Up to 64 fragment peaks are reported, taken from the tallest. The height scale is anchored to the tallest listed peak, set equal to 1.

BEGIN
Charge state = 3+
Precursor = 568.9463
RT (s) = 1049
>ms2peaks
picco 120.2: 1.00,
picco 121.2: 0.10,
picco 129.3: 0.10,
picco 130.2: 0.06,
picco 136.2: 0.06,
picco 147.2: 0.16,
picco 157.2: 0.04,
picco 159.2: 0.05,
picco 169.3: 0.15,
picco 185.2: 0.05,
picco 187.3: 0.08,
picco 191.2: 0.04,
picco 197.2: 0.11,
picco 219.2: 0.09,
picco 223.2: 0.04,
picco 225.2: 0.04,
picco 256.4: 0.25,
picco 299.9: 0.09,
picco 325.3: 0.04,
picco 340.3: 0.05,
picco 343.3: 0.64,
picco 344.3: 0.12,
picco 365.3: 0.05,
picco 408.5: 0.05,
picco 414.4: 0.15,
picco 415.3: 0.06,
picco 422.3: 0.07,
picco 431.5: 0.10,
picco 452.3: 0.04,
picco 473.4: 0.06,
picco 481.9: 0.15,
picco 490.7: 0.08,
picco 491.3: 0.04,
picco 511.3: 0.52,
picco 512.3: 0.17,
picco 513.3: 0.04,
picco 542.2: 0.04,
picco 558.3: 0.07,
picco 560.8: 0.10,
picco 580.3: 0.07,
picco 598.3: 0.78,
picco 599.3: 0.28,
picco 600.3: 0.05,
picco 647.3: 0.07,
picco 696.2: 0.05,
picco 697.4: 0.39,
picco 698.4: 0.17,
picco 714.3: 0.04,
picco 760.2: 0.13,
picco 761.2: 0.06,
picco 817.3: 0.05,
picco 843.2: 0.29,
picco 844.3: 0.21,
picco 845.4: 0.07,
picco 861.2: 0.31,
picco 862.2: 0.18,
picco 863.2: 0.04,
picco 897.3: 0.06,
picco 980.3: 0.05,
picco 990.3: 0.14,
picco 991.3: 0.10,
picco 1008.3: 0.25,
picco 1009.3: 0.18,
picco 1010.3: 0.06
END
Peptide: FASHDSDTFVSPAPVK (high)
Modified residues: none
Molecular formula: C77H113N19O25
Calculated monoisotopic mass: 1703.8155 Da
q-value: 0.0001
Explained peaks:
| m/z | ion |
|---|---|
| 120.2 | imm. F |
| 147.2 | y1 |
| 191.2 | a2 |
| 219.2 | b2 |
| 256.4 | y5^2+ |
| 299.9 | y6^2+ |
| 343.3 | y3 |
| 414.4 | y4 |
| 415.3 | y4 13C |
| 431.5 | b8^2+ |
| 473.4 | y9^2+ |
| 511.3 | y5 |
| 512.3 | y5 13C |
| 558.3 | b5 |
| 580.3 | y6-H2O |
| 598.3 | y6 |
| 599.3 | y6 13C |
| 697.4 | y7 |
| 698.4 | y7 13C |
| 760.2 | b7 |
| 761.2 | b7 13C |
| 843.2 | b8-H2O |
| 861.2 | b8 |
| 862.2 | b8 13C |
| 990.3 | b9-H2O |
| 991.3 | b9-H2O 13C |
| 1008.3 | b9 |
| 1009.3 | b9 13C |

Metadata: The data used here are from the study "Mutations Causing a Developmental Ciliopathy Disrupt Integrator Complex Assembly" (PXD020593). Species listed for the study: Drosophila melanogaster and Homo sapiens. The sample: strain: S2. Proteins were cut into peptides with trypsin. Instrument for these spectra: Orbitrap Fusion. The fragment scans are low resolution (about ±0.5 m/z).